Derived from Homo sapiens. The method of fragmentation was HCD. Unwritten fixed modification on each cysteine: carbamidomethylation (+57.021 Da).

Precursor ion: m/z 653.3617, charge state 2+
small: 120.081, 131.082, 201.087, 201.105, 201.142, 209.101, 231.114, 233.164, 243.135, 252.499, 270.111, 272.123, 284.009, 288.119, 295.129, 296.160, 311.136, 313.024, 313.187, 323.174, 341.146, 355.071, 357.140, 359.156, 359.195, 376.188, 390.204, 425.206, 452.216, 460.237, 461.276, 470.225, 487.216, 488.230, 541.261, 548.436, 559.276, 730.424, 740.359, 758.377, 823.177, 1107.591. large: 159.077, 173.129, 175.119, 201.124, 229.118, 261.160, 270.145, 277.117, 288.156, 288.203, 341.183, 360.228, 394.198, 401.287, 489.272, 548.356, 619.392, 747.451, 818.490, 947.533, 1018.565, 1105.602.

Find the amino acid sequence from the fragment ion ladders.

Precursor neutral mass is 1304.709 Da (m/z 653.3617, charge state 2+).

For the y series, read from the C-terminus and start from water plus a proton (19.018):
y1 175.119: +156.101 = R
y2 288.203: +113.084 = L/I
y3 401.287: +113.084 = L/I
y4 548.356: +147.069 = F
y5 619.392: +71.036 = A
y6 747.451: +128.059 = Q
y7 818.490: +71.039 = A
y8 947.533: +129.043 = E
y9 1018.565: +71.032 = A
y10 1105.602: +87.037 = S
Remaining mass between the last y ion and MH+: 200.11 = a gap that may be L/I + S, or T + V (this step gives no order)

b series, read from the N-terminus, beginning at a proton (1.007):
b2 201.124: +200.117 = a gap that may be L/I + S, or T + V (this step gives no order)
b3 288.156: +87.032 = S
b4 359.195: +71.039 = A
b6 559.276: +200.081 = a gap that may be A + E (this step gives no order)

From these steps alone: [200.117 Da]SAEAQAFLLR. L is written for L/I.

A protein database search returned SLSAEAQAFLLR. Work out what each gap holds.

200.117 = SL (calculated 200.116)
Whole peptide: calculated 1304.709 Da, measured 1304.709.

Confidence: almost certain, 99%
Fragment matches: Imm-F at 120.081, internal-SA-CO at 131.082, internal-SA at 159.077, a2 at 173.129, y1 at 175.119, internal-AE at 201.087, b2 at 201.124, internal-FL-CO at 233.164, internal-FL at 261.160, internal-SAE-H2O at 270.111, b3-H2O at 270.145, internal-AEA at 272.123, internal-SAE at 288.119, b3 at 288.156, y2 at 288.203, b4-H2O at 341.183, internal-SAEA at 359.156, b4 at 359.195, y3 at 401.287, b5-H2O at 470.225, b6-H2O at 541.261, y4 at 548.356, b6 at 559.276, y5 at 619.392, y6-NH3 at 730.424, b8-H2O at 740.359, y6 at 747.451, y7 at 818.490, y8 at 947.533, y9 at 1018.565, y10 at 1105.602